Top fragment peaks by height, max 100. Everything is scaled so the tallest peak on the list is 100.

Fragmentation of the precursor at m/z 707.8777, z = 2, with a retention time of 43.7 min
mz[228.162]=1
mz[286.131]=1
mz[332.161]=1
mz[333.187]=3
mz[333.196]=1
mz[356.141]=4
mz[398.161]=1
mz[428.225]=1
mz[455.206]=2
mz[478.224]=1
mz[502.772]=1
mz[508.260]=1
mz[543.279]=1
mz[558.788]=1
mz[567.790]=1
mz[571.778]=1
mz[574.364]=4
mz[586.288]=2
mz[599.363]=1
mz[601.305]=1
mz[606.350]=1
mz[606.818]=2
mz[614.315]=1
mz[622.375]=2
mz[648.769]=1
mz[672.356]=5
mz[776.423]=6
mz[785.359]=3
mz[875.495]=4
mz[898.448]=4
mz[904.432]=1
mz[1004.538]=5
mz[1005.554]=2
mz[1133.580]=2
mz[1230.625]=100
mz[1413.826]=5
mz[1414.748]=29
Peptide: ALPEEVSDKLWK
Conf.: 0.99
Precursor error: -6.7 ppm | Share of listed intensity explained: 80% | Cleavages seen: 8 of 11 | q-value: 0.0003 | Observed mass: 1413.741 Da | Specificity: one end was not made by the enzyme
Peaks accounted for:
y2: 333.196
y4: 574.364
y6: 776.423
y7: 875.495
y8: 1004.538
y8²⁺: 502.772
y9: 1133.580
y10: 1230.625
y11²⁺: 672.356
y9-NH3²⁺: 558.788
y10-H2O²⁺: 606.818
prec: 1414.748
int PEE: 356.141

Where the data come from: The digest was prepared with trypsin.